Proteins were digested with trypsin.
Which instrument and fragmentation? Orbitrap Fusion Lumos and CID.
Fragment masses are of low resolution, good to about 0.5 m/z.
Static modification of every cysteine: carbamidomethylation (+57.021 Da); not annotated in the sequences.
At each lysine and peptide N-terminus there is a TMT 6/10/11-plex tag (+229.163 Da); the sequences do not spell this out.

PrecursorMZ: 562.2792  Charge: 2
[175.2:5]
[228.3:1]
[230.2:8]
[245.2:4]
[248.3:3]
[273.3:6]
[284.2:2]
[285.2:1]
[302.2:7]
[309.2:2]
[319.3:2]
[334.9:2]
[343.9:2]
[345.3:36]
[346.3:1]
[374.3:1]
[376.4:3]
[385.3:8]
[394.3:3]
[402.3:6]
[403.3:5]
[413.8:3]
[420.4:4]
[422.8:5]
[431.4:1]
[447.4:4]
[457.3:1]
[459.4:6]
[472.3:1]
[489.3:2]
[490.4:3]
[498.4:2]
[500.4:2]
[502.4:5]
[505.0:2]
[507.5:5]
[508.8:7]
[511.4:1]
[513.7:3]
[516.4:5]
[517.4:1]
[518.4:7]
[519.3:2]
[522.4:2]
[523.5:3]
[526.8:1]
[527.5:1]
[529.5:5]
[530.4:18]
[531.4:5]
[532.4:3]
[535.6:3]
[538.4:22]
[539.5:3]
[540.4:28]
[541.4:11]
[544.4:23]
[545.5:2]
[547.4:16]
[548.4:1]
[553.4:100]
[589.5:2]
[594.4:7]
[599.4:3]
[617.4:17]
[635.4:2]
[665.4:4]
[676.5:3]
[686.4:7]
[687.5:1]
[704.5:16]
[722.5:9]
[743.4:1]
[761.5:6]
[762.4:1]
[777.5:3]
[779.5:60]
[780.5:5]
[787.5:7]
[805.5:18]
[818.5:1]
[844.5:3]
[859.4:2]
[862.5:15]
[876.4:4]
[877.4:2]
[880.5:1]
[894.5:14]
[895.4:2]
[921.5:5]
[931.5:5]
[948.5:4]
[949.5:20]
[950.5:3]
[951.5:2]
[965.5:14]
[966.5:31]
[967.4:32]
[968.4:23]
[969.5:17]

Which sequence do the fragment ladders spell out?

With a charge of 2+, the precursor at m/z 562.2792 amounts to 1122.544 Da as a neutral molecule.

We read the y series from the C-terminus, starting from water plus a proton (19.018):
y1 175.2: +156.2 = R
y ion 420.4: +245.2 = maybe M + N; order not shown
y ion 594.4: +174.0 = possibly S + S
y ion 665.4: +71.0 = A
y ion 722.5: +57.1 = G
y ion 779.5: +57.0 = G
What is left from the last y ion to MH+: 344.1 = D with the terminal +229.16

b series, read from the N-terminus, beginning at a proton (1.007):
b1 345.3: +344.3 = D with the terminal +229.16
b ion 459.4: +114.1 = possibly N, or G + G
b ion 530.4: +71.0 = A
b ion 617.4: +87.0 = S
b ion 704.5: +87.1 = S
b ion 805.5: +101.0 = T
b ion 862.5: +57.0 = G
b ion 949.5: +87.0 = S
Going from the last b ion to the whole peptide (MH+ minus water): 156.0 = R

The matched peptide is DGGASSTGSR, calculated mass 1122.547 Da.

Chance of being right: 0.99
Labelled peaks: 175.2 = y(1) | 302.2 = y(3)-NH3 | 345.3 = b(1) | 420.4 = y(4) | 459.4 = b(3) | 490.4 = y(5)-NH3 | 502.4 = a(4) | 530.4 = b(4) | 531.4 = b(4) isotope | 553.4 = precursor-H2O++ | 589.5 = a(5) | 594.4 = y(6) | 599.4 = b(5)-H2O | 617.4 = b(5) | 665.4 = y(7) | 676.5 = a(6) | 686.4 = b(6)-H2O | 687.5 = b(6)-H2O isotope | 704.5 = b(6) | 722.5 = y(8) | 761.5 = y(9)-H2O | 777.5 = a(7) | 779.5 = y(9) | 780.5 = y(9) isotope | 787.5 = b(7)-H2O | 805.5 = b(7) | 844.5 = b(8)-H2O | 862.5 = b(8) | 921.5 = a(9) | 931.5 = b(9)-H2O | 949.5 = b(9) | 950.5 = b(9) isotope